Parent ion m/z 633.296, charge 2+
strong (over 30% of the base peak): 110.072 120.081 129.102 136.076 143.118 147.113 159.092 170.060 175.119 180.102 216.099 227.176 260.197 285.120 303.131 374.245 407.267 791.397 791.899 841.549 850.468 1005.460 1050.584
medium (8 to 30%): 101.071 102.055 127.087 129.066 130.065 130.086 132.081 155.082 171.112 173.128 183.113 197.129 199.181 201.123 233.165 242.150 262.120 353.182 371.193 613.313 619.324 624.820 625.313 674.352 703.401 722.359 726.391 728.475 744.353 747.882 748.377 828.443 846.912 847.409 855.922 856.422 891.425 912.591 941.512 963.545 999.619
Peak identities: 175.119 (y1); 613.313 (y4); 744.353 (y5); 891.425 (y6); 1005.460 (y7); 197.129 (b2-64); 101.071 (immonium Q); 120.081 (immonium F); 136.076 (immonium Y)
Assignment: LM[Oxidation]NFMYFQR - 0.99
Mods: oxidation on M2 | Elemental formula: C58H84N14O14S2 | Calculated mass: 1264.5733 Da | Bonds covered: 5 of 8 | From protein: Cytoplasmic FMR1-interacting protein 1 (CYFIP1, Q7L576) | Species: Homo sapiens | Precursor neutral mass: 1264.577 Da | Residues whose order the peaks leave open: L1-M2, Y6-Q8

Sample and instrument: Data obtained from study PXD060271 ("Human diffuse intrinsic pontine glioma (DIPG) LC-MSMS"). This one is from Homo sapiens. The sample was digested using trypsin. Spectra were recorded on Q Exactive HF using HCD fragmentation.